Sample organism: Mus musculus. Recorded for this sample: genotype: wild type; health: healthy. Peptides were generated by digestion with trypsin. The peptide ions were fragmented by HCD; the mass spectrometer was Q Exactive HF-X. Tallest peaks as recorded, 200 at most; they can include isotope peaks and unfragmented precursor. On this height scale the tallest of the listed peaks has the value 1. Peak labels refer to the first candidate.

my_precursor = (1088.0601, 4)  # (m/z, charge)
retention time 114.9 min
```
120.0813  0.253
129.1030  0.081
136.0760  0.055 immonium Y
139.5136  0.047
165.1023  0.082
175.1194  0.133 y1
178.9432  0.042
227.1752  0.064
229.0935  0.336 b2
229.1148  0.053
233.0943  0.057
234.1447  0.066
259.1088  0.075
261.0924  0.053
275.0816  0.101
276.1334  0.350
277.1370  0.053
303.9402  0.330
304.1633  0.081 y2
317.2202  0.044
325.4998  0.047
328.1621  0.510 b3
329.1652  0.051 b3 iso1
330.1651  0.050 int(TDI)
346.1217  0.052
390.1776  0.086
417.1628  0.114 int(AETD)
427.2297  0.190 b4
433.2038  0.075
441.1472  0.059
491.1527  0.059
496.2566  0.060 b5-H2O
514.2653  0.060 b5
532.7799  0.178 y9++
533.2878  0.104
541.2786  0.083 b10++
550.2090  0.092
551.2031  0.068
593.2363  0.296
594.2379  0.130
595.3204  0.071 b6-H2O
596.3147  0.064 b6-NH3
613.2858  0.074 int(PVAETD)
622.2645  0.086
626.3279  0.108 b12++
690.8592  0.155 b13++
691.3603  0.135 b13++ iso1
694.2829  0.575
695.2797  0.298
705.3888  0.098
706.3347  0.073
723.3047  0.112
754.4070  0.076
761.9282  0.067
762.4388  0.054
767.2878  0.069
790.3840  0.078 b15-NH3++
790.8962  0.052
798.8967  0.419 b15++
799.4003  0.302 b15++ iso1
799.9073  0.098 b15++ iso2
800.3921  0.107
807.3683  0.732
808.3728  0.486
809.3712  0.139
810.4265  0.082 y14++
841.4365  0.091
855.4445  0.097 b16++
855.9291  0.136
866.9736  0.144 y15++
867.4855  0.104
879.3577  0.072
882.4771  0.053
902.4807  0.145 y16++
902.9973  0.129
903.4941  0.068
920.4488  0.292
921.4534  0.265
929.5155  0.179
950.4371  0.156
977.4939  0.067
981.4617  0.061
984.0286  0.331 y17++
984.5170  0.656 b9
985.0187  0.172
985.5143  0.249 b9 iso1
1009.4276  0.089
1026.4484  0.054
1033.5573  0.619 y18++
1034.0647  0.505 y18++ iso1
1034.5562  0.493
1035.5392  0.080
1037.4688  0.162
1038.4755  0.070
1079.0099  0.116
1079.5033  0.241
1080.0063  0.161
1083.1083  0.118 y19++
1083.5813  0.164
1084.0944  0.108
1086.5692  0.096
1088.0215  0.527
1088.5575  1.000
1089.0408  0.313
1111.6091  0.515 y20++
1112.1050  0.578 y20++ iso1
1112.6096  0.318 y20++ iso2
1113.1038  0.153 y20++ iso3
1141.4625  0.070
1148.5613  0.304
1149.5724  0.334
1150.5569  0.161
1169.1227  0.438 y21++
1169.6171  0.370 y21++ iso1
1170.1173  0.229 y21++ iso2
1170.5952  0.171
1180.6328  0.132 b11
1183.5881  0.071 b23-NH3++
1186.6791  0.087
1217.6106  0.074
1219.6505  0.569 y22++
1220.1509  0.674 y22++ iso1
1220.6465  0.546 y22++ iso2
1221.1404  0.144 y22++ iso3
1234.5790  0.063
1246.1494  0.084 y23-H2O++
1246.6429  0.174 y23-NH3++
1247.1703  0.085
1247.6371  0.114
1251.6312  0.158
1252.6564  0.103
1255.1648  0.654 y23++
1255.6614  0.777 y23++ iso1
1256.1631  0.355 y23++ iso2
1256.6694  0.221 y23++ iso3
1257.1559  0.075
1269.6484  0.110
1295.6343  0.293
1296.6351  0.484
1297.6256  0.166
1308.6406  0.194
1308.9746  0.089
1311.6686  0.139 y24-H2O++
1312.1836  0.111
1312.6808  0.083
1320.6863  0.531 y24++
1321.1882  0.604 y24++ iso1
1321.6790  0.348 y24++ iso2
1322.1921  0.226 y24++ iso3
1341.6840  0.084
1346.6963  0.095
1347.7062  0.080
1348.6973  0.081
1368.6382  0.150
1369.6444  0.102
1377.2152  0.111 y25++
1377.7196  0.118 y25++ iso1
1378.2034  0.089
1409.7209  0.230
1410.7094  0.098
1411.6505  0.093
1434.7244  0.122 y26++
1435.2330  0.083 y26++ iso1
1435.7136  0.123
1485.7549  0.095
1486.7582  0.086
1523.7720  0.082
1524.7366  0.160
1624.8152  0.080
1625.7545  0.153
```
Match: NNVVSVNKEPVAETDIMATN(+0.98)GVVYAINTVLQPPANRPQER (confidence 0.98)
Modified residues: deamidation on N20
Chemical formula: C187H306N54O63S
Monoisotopic mass: 4348.2121 Da
Precursor mass error: -0.2 ppm
Intensity explained: 49%
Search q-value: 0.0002
Protein match: Transforming growth factor-beta-induced protein ig-h3 (Tgfbi, P82198)
Residues whose order the peaks leave open: V6-E9, N27-Q31, P32-Q38